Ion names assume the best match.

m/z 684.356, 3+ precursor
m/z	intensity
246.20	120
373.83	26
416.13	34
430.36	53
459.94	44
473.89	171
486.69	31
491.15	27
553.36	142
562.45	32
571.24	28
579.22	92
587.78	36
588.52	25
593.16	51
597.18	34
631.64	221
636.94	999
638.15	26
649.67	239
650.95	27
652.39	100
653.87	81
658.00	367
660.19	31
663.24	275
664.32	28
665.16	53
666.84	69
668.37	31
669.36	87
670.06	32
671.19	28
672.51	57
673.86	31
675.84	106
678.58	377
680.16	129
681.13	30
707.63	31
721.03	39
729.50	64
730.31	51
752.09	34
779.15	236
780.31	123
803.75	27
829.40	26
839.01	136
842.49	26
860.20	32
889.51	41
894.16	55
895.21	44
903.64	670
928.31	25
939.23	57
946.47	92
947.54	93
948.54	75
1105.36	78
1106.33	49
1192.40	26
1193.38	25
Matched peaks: b9^2 = 636.94; b14^2 = 903.64; precursor-H2O^3 = 678.58; y6-NH3 = 663.24; y7 = 779.15; b6^2 = 473.89; y10^2 = 553.36; b13^2 = 839.01; y6 = 680.16; y7 13C = 780.31; y2 = 246.20; b6 = 946.47; b8^2 = 579.22; y10 = 1105.36; y5 = 593.16; y10 13C = 1106.33; y6 13C = 681.13; y6-NH3 13C = 664.32; y11 = 1192.40; b6-H2O = 928.31
Peptide matches:
1) (tmt)-RVTC(cam)ISPNDVSFAEAR, 99%
PTMs: a TMT 6/10/11-plex tag on the N-terminus and carbamidomethylation on C4
Chemical formula: C84[13C]4H144N25[15N]O28S
Calculated mass: 2050.0469 Da
Explained intensity: 59%
Bond coverage: 8 of 15
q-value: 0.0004
Protein match: Tubulin-specific chaperone D (Tbcd, Q8BYA0)
Neutral mass: 2050.046 Da

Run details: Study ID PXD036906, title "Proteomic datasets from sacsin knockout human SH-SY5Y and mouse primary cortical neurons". Organism of origin: Mus musculus. Protease used: trypsin. How were the ions fragmented? By CID. Fragment tolerance: 0.5 m/z.